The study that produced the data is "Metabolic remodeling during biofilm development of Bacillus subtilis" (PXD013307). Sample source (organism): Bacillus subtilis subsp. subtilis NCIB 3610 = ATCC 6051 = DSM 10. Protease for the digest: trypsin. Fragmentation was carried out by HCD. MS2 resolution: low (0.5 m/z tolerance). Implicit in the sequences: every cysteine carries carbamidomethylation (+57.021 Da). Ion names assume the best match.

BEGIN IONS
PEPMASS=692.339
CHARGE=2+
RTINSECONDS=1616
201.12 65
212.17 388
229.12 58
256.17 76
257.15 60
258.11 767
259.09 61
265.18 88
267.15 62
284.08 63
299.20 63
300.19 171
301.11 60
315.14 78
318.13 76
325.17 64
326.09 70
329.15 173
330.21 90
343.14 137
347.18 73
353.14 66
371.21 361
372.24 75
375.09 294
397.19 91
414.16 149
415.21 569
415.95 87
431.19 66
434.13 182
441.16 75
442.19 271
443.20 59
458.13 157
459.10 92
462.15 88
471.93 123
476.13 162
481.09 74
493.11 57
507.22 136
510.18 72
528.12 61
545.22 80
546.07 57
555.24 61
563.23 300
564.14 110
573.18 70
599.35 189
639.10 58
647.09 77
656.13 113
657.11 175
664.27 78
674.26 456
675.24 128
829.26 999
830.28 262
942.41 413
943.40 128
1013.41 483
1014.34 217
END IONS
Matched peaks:
- y3 +CVR, 434.13
- y4 +E, 563.23
- y6 +HE, 829.26
- y6++, 415.21
- y7 +I, 942.41
- y7++, 471.93
- y8 +A, 1013.41
- y8++, 507.22
- y10++ +AL, 599.35
- y11++ +D, 657.11
- b3 +ADA, 258.11
- b4 +L, 371.21
- b5 +A, 442.19
- b6 +I, 555.24
- y2-H2O, 256.17
- y4-H2O, 545.22
- b4-H2O, 353.14
- a4, 343.14
- a5, 414.16
- y5-H2O or b7-H2O, 674.26
- b4 M+1, 372.24
- b5 M+1, 443.20
- y4 M+1, 564.14
- y6 M+1, 830.28
- y7 M+1, 943.40
- y8 M+1, 1014.34
Rank 1: ADALAIHEECVR (prob. 0.99)
Monoisotopic mass: 1382.6612 Da | Intensity explained: 65% | Cleavages seen: 8 of 11 | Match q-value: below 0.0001 | Protein: 2,3-diketo-5-methylthiopentyl-1-phosphate enolase (mtnW, O31666) | Species: Bacillus subtilis | Precursor neutral mass: 1382.663 Da | Residues the ladder does not order: H7-E8, C10-R12